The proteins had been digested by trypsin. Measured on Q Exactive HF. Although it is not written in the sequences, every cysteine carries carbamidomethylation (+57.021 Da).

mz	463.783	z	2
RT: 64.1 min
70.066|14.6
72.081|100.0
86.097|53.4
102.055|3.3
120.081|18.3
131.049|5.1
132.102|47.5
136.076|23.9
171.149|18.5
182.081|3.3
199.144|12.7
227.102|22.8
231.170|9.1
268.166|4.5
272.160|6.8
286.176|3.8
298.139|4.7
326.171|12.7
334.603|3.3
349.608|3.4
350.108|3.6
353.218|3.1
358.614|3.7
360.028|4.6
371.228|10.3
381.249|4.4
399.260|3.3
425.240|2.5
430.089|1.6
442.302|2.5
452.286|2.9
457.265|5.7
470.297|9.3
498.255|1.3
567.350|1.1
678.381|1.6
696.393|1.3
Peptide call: VVSLAPEVL
Confidence in the match: 99%
PTMs: none | Bonds covered: 7 of 8 | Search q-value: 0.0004 | Measured neutral mass: 925.551 Da | Stretches of unproven order: none
Fragment annotation:
m/z 70.066: immonium P
m/z 72.081: immonium V
m/z 86.097: immonium L/I
m/z 102.055: immonium E
m/z 132.102: y1
m/z 171.149: a2
m/z 199.144: b2
m/z 227.102: int PE
m/z 231.170: y2
m/z 268.166: b3-H2O
m/z 272.160: int SLA
m/z 286.176: b3
m/z 298.139: int APE
m/z 326.171: int PEV
m/z 371.228: int VSLA
m/z 381.249: b4-H2O
m/z 399.260: b4
m/z 442.302: a5
m/z 452.286: b5-H2O
m/z 457.265: y4
m/z 470.297: b5
m/z 567.350: b6
m/z 678.381: b7-H2O
m/z 696.393: b7